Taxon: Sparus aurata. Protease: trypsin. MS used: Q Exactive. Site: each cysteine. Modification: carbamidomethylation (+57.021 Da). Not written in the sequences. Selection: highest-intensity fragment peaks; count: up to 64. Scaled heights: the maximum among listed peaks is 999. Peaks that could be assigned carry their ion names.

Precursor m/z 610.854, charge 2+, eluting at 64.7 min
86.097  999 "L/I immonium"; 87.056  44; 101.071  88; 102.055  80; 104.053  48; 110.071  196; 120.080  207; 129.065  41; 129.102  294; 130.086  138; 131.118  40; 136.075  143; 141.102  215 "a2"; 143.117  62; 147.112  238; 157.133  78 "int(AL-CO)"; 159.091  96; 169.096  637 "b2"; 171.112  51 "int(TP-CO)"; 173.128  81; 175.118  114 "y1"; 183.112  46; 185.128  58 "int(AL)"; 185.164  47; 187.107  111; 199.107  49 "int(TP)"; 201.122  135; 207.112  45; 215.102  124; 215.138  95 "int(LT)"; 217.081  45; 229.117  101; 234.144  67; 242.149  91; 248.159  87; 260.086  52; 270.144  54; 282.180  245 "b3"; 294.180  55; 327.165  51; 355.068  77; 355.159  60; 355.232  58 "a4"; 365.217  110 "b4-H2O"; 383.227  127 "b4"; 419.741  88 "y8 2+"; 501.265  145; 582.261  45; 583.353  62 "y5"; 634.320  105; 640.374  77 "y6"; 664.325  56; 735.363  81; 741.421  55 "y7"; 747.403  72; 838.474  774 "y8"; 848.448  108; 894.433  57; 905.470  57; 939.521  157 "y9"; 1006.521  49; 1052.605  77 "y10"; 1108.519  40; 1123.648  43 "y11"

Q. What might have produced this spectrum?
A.
  PALTPTGPPTLR, firm, 99%

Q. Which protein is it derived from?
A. MAP7 domain containing 3 (map7d3, A0A671UYD9), residues 519 to 530.

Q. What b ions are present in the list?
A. b2, b3 and b4.